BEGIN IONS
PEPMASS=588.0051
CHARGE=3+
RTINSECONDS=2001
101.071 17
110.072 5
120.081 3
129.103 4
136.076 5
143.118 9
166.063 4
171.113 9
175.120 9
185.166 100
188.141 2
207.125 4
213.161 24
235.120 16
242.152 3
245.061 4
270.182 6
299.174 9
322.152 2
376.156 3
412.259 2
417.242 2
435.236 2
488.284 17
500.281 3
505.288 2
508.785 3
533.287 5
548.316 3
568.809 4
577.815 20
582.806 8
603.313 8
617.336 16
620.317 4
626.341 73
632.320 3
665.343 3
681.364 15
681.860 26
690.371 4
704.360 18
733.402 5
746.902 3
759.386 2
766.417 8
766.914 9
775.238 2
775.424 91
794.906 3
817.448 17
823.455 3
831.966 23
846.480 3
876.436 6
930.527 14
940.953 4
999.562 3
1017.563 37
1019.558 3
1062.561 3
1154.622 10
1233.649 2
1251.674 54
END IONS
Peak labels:
immonium Q 101.071
immonium H 110.072
internal IG-CO 143.118
internal IG 171.113
y1 175.120
a2 185.166
internal PH-CO 207.125
b2 213.161
internal PH 235.120
internal LQ 242.152
b3 270.182
internal GLQ 299.174
internal PHS 322.152
internal IGLQ 412.259
internal PHSL 435.236
y4 488.284
y9-H2O 2+ 500.281
y10-H2O 2+ 568.809
y10 2+ 577.815
y5 603.313
y11-H2O 2+ 617.336
y11 2+ 626.341
y12-H2O 2+ 681.364
y12-NH3 2+ 681.860
y12 2+ 690.371
y6 704.360
y14-H2O 2+ 766.417
y14-NH3 2+ 766.914
y14 2+ 775.424
y7 817.448
y15-NH3 2+ 823.455
y15 2+ 831.966
y8 930.527
y9 1017.563
y10 1154.622
y11 1251.674
Assignment: VIGLQPHSLLTDALER, 99%
Modifications: none; Monoisotopic mass: 1760.9785 Da; Mass error: +8.5 ppm; Cleavages seen: 13 of 15; Protein match: Adenine deaminase (ade, Q72EX7); Taxon: Nitratidesulfovibrio vulgaris; Observed mass: 1760.993 Da

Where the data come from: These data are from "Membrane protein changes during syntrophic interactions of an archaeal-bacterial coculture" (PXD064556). Species listed for the study: Nitratidesulfovibrio vulgaris str. Hildenborough and Methanococcus maripaludis S2. Recorded for this sample: material: whole cells; medium: CCMA medium, anaerobic, 37 °C; time: stationary phase. Proteolysis: trypsin. The peptide ions were fragmented by HCD; the mass spectrometer was Orbitrap Exploris 480.